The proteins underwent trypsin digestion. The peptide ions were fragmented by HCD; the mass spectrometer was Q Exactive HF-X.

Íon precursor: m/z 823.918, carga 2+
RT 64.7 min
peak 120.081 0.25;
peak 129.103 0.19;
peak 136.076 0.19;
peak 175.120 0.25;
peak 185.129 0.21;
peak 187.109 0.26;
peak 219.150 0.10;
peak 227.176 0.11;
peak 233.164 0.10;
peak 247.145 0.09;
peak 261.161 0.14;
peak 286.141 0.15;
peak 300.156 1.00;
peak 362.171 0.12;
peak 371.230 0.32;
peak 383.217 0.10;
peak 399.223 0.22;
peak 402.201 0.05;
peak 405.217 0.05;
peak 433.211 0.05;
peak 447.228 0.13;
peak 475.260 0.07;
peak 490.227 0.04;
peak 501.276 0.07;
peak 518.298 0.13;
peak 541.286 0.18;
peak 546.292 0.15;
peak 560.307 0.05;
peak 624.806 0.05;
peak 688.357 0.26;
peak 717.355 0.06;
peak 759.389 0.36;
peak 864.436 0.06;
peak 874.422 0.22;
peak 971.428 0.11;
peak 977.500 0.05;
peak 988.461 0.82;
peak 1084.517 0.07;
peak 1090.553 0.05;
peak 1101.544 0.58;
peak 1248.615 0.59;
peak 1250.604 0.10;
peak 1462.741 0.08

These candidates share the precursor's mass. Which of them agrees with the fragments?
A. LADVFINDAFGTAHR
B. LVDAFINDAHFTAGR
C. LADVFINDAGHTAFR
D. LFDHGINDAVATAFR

Best fit: A

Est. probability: 99%
Fragment matches:
imm. F 120.081
y1 175.120
b2 185.129
internal VF-CO 219.150
internal FI-CO 233.164
internal VF 247.145
internal FI 261.161
internal ADV 286.141
b3 300.156
internal DVF 362.171
a4 371.230
y3 383.217
b4 399.223
internal ADVF 433.211
internal FIND 490.227
a5 518.298
y5 541.286
b5 546.292
y11(2+) 624.806
y6 688.357
y7 759.389
y8 874.422
y9-NH3 971.428
y9 988.461
y10-NH3 1084.517
y10 1101.544
y11 1248.615